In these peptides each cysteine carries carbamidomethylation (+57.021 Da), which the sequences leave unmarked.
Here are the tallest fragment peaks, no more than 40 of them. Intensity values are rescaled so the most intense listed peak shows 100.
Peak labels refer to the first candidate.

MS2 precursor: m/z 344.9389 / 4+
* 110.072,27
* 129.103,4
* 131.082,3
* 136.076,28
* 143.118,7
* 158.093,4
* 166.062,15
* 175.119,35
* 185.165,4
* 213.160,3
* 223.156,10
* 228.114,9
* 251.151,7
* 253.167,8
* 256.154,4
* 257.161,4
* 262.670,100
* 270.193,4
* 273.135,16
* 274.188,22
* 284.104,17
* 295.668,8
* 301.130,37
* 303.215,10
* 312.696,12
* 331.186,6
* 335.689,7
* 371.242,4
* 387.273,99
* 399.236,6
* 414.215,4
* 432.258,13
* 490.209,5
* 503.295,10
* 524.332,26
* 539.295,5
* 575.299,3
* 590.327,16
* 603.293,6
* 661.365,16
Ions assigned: 158.093 -> y1-NH3, 175.119 -> y1, 253.167 -> b2-NH3, 270.193 -> b2, 295.668 -> y5++, 303.215 -> y2, 331.186 -> y6++, 371.242 -> a3, 399.236 -> b3, 432.258 -> y3, 490.209 -> int. REM[+15.9949]G, 503.295 -> y4, 539.295 -> b5-CH4SO, 575.299 -> a5, 590.327 -> y5, 603.293 -> b5, 661.365 -> y6
Candidate sequences:
#1 LREM[+15.9949]GIASAEKR - 0.99
Modified residues: oxidation on M4 | Monoisotopic mass: 1375.7242 Da | Precursor error: +1.7 ppm | Explained intensity: 25% | Bond coverage: 9 of 11 | Precursor neutral mass: 1375.726 Da | Residues the ladder does not order: L1-R2, M4-G5

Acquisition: In terms of species, the sample is from Borreliella burgdorferi. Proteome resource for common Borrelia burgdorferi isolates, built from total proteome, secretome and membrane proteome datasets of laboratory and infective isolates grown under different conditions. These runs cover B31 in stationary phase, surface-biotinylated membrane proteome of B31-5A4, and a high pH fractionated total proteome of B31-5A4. Conditions of this sample: run type: fraction series; strain: B31-5A4; extract: total proteome, high pH reversed-phase fractionation; fraction: fraction 4.